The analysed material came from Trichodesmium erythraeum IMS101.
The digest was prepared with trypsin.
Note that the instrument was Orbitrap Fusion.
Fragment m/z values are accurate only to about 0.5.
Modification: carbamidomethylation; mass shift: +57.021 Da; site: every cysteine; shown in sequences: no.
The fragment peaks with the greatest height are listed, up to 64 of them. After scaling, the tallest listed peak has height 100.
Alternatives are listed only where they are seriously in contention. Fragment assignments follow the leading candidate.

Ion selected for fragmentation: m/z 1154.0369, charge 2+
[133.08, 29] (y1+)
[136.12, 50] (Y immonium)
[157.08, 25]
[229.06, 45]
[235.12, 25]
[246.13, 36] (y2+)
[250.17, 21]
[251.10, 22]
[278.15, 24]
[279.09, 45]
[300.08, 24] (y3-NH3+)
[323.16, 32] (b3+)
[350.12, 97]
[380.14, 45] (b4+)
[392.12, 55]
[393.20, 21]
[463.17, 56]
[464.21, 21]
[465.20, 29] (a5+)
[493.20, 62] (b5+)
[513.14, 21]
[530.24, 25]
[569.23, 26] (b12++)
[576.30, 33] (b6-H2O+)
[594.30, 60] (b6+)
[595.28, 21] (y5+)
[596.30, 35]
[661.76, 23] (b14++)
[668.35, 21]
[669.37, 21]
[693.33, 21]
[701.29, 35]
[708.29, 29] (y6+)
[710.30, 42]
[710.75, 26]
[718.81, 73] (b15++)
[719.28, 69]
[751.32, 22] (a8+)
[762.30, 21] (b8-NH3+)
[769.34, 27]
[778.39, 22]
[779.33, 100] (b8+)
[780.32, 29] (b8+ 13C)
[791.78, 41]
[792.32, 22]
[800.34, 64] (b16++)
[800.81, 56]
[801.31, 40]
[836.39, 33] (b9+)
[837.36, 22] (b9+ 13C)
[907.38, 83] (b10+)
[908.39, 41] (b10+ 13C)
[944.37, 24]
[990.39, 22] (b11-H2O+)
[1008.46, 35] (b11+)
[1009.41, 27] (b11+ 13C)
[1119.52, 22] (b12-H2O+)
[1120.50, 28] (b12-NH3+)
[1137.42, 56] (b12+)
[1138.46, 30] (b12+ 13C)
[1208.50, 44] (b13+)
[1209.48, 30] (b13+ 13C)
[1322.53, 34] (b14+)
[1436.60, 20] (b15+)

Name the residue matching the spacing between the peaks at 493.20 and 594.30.
The observed gap, 101.10, agrees with the residue mass of threonine (T), 101.05.

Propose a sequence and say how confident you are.
ANHGITGQGATEANNYIDYAIN (0.99)

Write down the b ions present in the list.
b3, b4, b5, b6, b8, b9, b10, b11, b12, b13, b14, b15 and b16.

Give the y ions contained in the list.
y1, y2, y5 and y6.

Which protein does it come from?
Phycocyanin, alpha subunit (Tery_5048, Q10UW8), residues 138 to 159.